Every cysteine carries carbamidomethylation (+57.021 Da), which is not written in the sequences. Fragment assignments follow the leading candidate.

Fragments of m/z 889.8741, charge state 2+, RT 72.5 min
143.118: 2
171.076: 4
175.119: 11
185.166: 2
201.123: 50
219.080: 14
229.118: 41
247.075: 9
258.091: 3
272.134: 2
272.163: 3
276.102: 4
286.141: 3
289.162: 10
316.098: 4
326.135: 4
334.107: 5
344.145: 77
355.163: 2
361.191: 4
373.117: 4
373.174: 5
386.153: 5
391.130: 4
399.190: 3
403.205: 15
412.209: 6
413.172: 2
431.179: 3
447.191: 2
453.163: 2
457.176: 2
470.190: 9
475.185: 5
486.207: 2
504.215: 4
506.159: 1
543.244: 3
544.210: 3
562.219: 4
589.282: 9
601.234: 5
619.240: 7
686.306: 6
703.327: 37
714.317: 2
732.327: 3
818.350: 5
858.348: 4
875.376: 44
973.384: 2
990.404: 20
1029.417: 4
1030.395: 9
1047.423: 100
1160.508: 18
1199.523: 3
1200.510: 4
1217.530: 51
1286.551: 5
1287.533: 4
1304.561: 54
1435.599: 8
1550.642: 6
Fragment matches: 1047.423: y9 | 344.145: b3 | 1304.561: y12 | 1217.530: y11 | 201.123: a2 | 875.376: y7 | 229.118: b2 | 703.327: y5 | 990.404: y8 | 1160.508: y10 | 403.205: y3 | 219.080: int(MS) | 175.119: y1 | 289.162: y2 | 589.282: y4 | 247.075: int(DM) | 1030.395: y9-NH3 | 1435.599: y13 | 619.240: b6 | 1550.642: y14 | 686.306: y5-NH3 | 601.234: b6-H2O | 334.107: int(DMS) | 818.350: y6 | 1286.551: y12-H2O | 475.185: b4 | 1200.510: y11-NH3 | 1029.417: y9-H2O | 1287.533: y12-NH3 | 858.348: y7-NH3 | 316.098: int(DMS-H2O) | 276.102: int(MSG) | 391.130: int(DMSG) | 326.135: b3-H2O | 562.219: b5 | 286.141: int(LGD) | 732.327: b7 | 258.091: int(MSG-H2O) | 1199.523: y11-H2O | 544.210: b5-H2O | 714.317: b7-H2O | 457.176: b4-H2O | 973.384: y8-NH3 | 447.191: a4 | 272.134: y2-NH3
Ranked matches: {"DLDMSGLGDGDNWNNR": 0.99}
Mods: none | Calculated mass: 1777.7326 Da | Precursor mass error: +0.6 ppm | Intensity explained: 91% | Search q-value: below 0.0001 | Order taken from the database: D1-L2

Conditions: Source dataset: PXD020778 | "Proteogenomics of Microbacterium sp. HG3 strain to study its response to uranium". Organism: Microbacterium sp. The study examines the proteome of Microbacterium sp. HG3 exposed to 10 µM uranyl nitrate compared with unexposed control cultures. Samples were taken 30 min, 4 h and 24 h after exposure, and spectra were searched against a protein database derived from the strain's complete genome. Sample conditions: strain: HG3. Peptides were generated by digestion with trypsin. These spectra were measured on Q Exactive HF.